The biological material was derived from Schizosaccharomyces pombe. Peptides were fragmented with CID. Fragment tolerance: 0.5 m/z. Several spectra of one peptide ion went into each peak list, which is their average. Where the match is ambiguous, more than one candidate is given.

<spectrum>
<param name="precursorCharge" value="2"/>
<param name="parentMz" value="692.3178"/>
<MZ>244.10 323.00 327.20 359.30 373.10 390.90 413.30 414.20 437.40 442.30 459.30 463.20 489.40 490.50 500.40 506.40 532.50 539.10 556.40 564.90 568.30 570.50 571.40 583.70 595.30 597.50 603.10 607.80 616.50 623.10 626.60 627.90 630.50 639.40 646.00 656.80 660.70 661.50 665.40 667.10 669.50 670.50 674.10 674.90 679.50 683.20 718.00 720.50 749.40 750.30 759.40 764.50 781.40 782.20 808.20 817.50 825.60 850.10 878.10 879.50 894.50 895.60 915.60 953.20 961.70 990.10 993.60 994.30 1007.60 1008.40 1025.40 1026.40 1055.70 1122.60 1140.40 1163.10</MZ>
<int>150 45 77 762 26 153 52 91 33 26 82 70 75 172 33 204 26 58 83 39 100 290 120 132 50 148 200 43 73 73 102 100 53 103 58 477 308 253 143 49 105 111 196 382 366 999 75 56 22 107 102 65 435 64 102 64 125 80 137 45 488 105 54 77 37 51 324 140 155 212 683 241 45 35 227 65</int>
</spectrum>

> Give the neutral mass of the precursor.
It comes to 1382.621 Da, via (m/z − 1.00728) × 2.

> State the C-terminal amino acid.
The residue is lysine (K).

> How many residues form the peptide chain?
11 residues long.

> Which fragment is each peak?
359.30 = y3; 506.40 = y4; 781.40 = y6; 894.50 = y7; 993.60 = y8; 1140.40 = y9; 244.10 = b2; 750.30 = b6; 1025.40 = b8; 616.50 = y5-18; 764.50 = y6-17; 373.10 = b3-18; 1007.60 = b8-18; 1008.40 = b8-17; 683.20 = parent-18^2; 895.60 = y7+i; 1026.40 = b8+i

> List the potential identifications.
DQM(+15.99)VLM(+15.99)QFPDK - 0.99

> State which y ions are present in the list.
y3, y4, y6, y7, y8 and y9.

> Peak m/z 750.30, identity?
Ion: b6. m/z: 750.30. Corresponds to the first 6 residues (DQMVLM), charge 1+.

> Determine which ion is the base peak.
The m/z 683.20 peak is parent-18^2, meaning the whole peptide after loss of water.

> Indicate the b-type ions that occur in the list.
b2, b6 and b8.